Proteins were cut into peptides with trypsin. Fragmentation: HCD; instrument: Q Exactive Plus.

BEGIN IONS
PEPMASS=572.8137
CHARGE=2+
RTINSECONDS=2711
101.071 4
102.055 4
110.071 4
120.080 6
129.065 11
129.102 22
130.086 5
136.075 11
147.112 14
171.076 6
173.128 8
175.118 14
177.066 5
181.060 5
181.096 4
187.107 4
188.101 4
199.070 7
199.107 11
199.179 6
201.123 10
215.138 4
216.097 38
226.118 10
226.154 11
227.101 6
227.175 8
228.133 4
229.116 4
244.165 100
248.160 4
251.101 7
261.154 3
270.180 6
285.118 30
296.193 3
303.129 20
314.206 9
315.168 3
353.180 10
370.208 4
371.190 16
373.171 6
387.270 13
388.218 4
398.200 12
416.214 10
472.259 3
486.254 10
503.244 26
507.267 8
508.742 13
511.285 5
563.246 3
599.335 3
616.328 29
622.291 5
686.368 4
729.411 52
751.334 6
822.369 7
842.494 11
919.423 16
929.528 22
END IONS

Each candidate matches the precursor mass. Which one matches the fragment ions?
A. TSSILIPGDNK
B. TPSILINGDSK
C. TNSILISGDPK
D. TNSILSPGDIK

C. Matched fragment ions of the b and y series: 2 for A, 2 for B, 10 for C and 8 for D.

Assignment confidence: 0.99
Ion assignments: 244.165 -> y_2 | 729.411 -> b_7 | 216.097 -> b_2 | 285.118 -> b_3-H2O | 616.328 -> y_6 | 503.244 -> y_5 | 929.528 -> y_9 | 129.102 -> y_1-H2O | 303.129 -> b_3 | 147.112 -> y_1 | 398.200 -> b_4-H2O | 842.494 -> y_8 | 226.154 -> y_2-H2O | 416.214 -> b_4 | 201.123 -> int(SI) | 314.206 -> int(SIL) | 173.128 -> int(SI-CO) | 227.175 -> int(IL) | 199.070 -> b_2-NH3 | 373.171 -> int(ISGD) | 199.179 -> int(IL-CO) | 511.285 -> b_5-H2O | 130.086 -> y_1-NH3 | 388.218 -> a_4 | 188.101 -> a_2 | 315.168 -> int(NSI) | 296.193 -> int(SIL-H2O)